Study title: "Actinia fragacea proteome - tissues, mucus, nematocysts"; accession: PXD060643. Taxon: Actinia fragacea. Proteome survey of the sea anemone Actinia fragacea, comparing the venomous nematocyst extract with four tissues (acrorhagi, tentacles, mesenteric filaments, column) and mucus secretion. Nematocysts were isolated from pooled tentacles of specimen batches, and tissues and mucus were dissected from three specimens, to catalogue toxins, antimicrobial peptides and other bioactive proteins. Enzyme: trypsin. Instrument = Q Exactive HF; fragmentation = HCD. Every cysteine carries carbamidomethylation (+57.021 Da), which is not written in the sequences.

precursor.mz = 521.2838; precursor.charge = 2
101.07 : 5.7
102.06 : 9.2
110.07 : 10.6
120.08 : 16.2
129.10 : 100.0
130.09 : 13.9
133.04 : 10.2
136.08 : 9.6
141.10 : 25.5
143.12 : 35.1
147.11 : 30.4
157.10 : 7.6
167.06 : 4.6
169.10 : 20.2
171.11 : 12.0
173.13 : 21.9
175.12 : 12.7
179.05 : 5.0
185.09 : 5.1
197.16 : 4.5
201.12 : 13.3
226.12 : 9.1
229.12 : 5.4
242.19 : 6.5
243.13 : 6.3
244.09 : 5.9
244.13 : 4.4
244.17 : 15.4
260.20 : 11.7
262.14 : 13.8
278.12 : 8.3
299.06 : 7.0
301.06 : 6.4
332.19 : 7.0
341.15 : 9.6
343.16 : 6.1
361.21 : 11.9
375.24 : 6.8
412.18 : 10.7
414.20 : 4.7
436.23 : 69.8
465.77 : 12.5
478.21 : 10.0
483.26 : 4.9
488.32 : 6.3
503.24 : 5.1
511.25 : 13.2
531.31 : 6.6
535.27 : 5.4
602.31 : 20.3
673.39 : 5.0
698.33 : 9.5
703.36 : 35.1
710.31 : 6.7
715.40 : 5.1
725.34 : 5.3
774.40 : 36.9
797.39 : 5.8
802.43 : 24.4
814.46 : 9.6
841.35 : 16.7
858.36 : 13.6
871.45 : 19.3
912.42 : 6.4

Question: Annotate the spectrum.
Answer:
| m/z | ion |
|---|---|
| 147.11 | y1 |
| 262.14 | y2 |
| 361.21 | y3 |
| 531.31 | y5 |
| 703.36 | y7 |
| 774.40 | y8 |
| 871.45 | y9 |
| 436.23 | y9²⁺ |
| 171.11 | b2 |
| 511.25 | b6 |
| 129.10 | y1-H2O |
| 130.09 | y1-NH3 |
| 244.13 | y2-H2O |
| 143.12 | a2 |
| 483.26 | a6 |
| 226.12 | PAG internal |
| 244.09 | AGD internal |
| 341.15 | PAGD internal |
| 343.16 | GDAV internal |
| 412.18 | PAGDA internal |

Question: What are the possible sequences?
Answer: AVPAGDAVVDK 0.99

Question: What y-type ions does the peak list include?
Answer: y1, y2, y3, y5, y7, y8 and y9.